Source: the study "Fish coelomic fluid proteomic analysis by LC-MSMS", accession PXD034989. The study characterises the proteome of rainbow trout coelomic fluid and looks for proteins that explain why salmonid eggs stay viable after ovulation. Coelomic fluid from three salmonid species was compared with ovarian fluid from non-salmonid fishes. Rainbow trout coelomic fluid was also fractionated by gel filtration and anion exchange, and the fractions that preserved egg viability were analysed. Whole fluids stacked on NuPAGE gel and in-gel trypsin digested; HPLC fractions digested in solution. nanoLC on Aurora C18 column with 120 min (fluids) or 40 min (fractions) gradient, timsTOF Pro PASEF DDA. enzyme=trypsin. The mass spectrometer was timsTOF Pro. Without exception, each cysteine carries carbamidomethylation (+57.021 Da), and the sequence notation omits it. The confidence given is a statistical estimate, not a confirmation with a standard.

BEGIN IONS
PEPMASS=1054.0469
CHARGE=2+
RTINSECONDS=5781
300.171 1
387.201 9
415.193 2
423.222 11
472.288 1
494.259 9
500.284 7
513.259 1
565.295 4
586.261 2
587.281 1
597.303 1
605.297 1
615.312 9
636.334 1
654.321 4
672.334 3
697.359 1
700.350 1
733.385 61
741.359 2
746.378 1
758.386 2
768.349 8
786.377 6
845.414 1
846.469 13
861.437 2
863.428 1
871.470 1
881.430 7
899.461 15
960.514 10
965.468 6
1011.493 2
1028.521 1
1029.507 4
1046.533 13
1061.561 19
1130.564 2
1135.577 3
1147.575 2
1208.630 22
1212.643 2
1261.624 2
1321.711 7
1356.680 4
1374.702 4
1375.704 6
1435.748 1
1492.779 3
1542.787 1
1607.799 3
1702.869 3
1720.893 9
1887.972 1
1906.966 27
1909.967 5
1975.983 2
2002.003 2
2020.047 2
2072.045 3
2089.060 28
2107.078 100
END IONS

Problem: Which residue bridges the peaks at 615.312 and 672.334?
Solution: Peak-to-peak difference 57.022; matches glycine (G), residue mass 57.021.

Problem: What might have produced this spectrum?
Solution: SLWLDGNLFTNLPAAAFEK [0.99]

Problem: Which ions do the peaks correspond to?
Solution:
m/z 423.22: y3
m/z 494.26: y4
m/z 565.30: y5
m/z 636.33: y6
m/z 733.39: y7
m/z 846.47: y8
m/z 960.51: y9
m/z 1061.56: y10
m/z 1208.63: y11
m/z 1321.71: y12
m/z 1435.75: y13
m/z 1492.78: y14
m/z 1607.80: y15
m/z 1720.89: y16
m/z 1906.97: y17
m/z 2020.05: y18
m/z 387.20: b3
m/z 500.28: b4
m/z 615.31: b5
m/z 672.33: b6
m/z 786.38: b7
m/z 899.46: b8
m/z 1046.53: b9
m/z 1147.58: b10
m/z 1261.62: b11
m/z 1374.70: b12
m/z 1542.79: b14
m/z 1702.87: y16-H2O
m/z 597.30: b5-H2O
m/z 654.32: b6-H2O
m/z 1028.52: b9-H2O
m/z 1029.51: b9-NH3
m/z 1356.68: b12-H2O
m/z 472.29: a4
m/z 758.39: a7
m/z 871.47: a8
m/z 2107.08: precursor
m/z 300.17: LW internal
m/z 415.19: WLD internal
m/z 587.28: PAAAFE internal
m/z 1375.70: b12 13C